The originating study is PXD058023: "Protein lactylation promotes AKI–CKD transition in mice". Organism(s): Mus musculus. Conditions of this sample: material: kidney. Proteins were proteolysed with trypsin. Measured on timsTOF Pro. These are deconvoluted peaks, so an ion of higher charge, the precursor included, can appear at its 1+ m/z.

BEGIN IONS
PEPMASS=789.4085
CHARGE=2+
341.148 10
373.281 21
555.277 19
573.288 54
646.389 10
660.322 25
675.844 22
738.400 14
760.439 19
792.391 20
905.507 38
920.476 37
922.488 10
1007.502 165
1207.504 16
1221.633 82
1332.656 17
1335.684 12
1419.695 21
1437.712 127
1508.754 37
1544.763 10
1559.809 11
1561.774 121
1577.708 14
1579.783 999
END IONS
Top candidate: ELAETEPKFNSVK(hib)
Match confidence: long shot, 35%
Fragment assignments: 905.507: y7, 1335.684: y11